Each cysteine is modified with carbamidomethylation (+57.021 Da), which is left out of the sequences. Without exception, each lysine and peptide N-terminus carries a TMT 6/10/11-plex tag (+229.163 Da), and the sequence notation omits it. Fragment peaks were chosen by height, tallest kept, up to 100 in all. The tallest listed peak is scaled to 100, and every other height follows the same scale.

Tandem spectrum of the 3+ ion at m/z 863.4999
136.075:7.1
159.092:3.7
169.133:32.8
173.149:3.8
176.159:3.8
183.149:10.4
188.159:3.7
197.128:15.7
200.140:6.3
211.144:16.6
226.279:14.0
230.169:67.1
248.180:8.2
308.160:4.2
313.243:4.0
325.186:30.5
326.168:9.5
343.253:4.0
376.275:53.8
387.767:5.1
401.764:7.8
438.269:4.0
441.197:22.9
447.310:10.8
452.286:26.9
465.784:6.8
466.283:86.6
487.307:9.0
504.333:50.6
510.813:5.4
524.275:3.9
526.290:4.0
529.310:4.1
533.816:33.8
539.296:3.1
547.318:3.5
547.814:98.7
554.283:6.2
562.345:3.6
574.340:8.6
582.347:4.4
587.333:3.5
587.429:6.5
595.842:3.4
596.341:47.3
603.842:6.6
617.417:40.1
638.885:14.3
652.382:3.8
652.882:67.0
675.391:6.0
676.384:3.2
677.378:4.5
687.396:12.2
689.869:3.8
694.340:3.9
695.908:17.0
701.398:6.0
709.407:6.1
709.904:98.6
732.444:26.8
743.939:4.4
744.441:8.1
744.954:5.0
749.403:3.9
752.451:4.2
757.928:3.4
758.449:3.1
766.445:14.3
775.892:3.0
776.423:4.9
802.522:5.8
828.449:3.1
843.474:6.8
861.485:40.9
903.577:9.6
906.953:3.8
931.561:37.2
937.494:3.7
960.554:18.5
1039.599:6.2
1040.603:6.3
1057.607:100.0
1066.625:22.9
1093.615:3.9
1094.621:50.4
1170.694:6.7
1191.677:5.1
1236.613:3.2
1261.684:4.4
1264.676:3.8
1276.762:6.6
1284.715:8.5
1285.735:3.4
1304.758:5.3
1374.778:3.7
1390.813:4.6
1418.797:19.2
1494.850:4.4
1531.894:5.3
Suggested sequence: KNTEYPLNLPVEDIQK
Posterior probability: 0.99
Close rivals: none
Modified residues: only the fixed ones; Elemental formula: C109[13C]12H197N24[15N]3O34; Precursor error: -2.0 ppm; Protein: MORC family CW-type zinc finger protein 3 (MORC3, Q14149); Location: 389-404; Precursor neutral mass: 2587.478 Da; Stretches of unproven order: N2-T3
Ion assignments: 136.075 immonium Y; 169.133 PV-CO internal; 183.149 PL-CO internal; 197.128 PV internal; 211.144 PL internal; 230.169 tag ion; 308.160 PVE-H2O internal; 325.186 PLN internal; 326.168 PVE internal; 376.275 y1+; 401.764 b3++; 438.269 PLNL internal; 441.197 PVED internal; 466.283 b4++; 487.307 y2-NH3+; 504.333 y2+; 529.310 y7++; 539.296 b5-NH3++; 547.814 b5++; 554.283 PVEDI internal; 587.333 b6-H2O++; 587.429 b1+; 596.341 b6++; 617.417 y3+; 652.882 b7++; 709.904 b8++; 732.444 y4+; 757.928 b9-NH3++; 766.445 b9++; 802.522 b3+; 843.474 y5-H2O+; 861.485 y5+; 931.561 b4+; 960.554 y6+; 1039.599 y7-H2O+; 1040.603 y7-H2O+ isotope; 1057.607 y7+; 1066.625 a5+; 1094.621 b5+; 1170.694 y8+; 1191.677 b6+; 1276.762 a7+; 1304.758 b7+; 1390.813 a8+; 1418.797 b8+; 1531.894 b9+

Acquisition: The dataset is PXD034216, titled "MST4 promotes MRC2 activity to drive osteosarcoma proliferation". Organism(s): Homo sapiens. Sample details: strain: SaOS-2; material: osteosarcoma cells; tmt mix: MST4 overexpression and empty vector control, three replicates each. Digestion: trypsin. Precursors were fragmented using HCD; instrument: Orbitrap Fusion.